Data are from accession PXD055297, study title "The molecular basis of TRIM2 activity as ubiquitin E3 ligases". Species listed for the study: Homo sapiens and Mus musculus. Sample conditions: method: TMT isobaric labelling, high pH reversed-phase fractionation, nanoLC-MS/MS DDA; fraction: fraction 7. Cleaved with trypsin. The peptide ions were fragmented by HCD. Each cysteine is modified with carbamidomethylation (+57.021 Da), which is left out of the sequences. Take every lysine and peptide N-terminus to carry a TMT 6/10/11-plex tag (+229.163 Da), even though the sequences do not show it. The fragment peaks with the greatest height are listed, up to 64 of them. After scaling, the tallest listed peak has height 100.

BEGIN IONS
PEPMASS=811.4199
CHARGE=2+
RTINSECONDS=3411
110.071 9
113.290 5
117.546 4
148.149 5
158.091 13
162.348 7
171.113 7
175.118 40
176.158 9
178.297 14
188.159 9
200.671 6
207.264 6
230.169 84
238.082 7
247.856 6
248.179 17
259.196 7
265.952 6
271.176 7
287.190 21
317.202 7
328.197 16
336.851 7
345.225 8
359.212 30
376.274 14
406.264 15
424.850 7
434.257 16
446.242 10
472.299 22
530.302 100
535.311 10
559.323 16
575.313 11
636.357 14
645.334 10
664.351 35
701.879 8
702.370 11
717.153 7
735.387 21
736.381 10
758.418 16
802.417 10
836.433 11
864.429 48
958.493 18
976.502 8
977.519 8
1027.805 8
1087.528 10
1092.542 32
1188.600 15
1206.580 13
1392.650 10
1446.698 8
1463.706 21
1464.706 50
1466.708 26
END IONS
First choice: GFTEAEIDNAGIR - near certain, 99%
Monoisotopic mass: 1620.8310 Da | Error: -3.6 ppm | Cleavages seen: 11 of 12 | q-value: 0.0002 | Source protein: E3 ubiquitin-protein ligase makorin-3 (Mkrn3, Q60764) | Precursor neutral mass: 1620.825 Da
Annotation:
mz,ion
175.12,y1
345.23,y3
530.30,y5
645.33,y6
758.42,y7
958.49,y9
1087.53,y10
1188.60,y11
287.19,b1
434.26,b2
535.31,b3
664.35,b4
735.39,b5
864.43,b6
977.52,b7
1092.54,b8
1206.58,b9
158.09,y1-NH3
271.18,y2-NH3
328.20,y3-NH3
259.20,a1
406.26,a2
636.36,a4
836.43,a6
802.42,precursor-H2O++
171.11,internal GI
230.17,tag ion